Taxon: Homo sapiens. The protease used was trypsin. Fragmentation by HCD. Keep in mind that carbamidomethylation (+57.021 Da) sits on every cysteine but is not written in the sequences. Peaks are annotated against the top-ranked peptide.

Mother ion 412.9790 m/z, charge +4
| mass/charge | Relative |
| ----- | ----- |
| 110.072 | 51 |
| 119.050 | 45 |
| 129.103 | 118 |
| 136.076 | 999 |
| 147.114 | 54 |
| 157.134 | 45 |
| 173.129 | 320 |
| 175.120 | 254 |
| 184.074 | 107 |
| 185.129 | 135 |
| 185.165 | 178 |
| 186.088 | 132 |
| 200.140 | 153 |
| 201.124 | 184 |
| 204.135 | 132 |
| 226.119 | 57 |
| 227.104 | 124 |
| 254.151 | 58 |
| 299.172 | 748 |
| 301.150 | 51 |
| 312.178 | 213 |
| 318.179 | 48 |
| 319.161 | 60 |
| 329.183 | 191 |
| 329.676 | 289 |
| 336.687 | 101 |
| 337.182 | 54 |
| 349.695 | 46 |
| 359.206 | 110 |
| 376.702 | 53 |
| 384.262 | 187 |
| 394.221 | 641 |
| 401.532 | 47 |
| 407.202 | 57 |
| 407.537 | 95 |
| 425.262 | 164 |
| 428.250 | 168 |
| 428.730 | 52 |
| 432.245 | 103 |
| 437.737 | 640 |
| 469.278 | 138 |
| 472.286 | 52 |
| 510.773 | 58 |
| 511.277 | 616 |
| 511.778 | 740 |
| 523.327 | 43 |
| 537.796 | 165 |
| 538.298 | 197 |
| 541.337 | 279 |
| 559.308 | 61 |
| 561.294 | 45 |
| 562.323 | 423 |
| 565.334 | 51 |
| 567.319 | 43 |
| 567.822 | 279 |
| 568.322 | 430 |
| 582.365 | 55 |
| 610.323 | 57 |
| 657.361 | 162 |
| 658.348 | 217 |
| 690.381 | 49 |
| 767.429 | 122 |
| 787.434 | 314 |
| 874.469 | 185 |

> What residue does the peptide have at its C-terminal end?
That is arginine (R).

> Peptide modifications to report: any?
Modifications to report: none.

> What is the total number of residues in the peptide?
Number of residues: 14.

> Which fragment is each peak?
  175.120 y1
  312.178 y2
  425.262 y3
  562.323 y4
  690.381 y5
  787.434 y6
  394.221 y6++
  874.469 y7
  437.737 y7++
  537.796 y9++
  185.129 b2
  299.172 b3
  337.182 y5-NH3++
  428.730 y7-H2O++
  610.323 y10-H2O++
  157.134 a2
  173.129 internal-SI-CO
  186.088 internal-AN
  201.124 internal-SI
  226.119 internal-PQ
  110.072 Imm-H
  136.076 Imm-Y
  538.298 y9++ M+1

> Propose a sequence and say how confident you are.
IANLYSISPQHIHR
Confidence: 99%
Competing matches: none close

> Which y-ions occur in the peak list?
y1, y2, y3, y4, y5, y6, y7 and y9.